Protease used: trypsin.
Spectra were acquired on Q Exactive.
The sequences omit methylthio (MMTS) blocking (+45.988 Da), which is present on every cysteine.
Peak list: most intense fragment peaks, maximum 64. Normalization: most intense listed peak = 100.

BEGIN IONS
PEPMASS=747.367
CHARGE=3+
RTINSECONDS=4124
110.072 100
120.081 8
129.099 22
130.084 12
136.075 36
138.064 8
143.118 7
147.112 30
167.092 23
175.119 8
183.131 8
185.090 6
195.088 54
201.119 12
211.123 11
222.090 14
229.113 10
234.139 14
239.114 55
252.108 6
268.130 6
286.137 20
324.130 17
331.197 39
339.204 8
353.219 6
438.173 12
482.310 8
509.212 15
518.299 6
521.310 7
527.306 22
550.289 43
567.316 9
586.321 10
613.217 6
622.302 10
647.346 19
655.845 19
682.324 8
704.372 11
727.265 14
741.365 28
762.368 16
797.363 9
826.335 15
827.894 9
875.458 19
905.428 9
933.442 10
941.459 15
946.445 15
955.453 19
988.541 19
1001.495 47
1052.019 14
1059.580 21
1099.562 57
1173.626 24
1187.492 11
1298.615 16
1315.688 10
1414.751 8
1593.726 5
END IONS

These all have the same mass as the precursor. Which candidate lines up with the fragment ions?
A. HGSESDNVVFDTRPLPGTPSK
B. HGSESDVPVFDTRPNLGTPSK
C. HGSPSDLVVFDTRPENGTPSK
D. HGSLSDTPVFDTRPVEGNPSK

It is A, HGSESDNVVFDTRPLPGTPSK.

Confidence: 98%
Peak assignments: y1 = 147.112; y3 = 331.197; y6 = 586.321; y10²⁺ = 527.306; y12 = 1315.688; y13 = 1414.751; y20²⁺ = 1052.019; b2 = 195.088; b6 = 613.217; b7 = 727.265; b8 = 826.335; b11 = 1187.492; b15²⁺ = 827.894; b18²⁺ = 955.453; y1-NH3 = 130.084; y10-H2O²⁺ = 518.299; b18-H2O²⁺ = 946.445; a2 = 167.092; precursor-H2O³⁺ = 741.365; int TPS-H2O = 268.130; int TPS = 286.137; imm(H) = 110.072; imm(F) = 120.081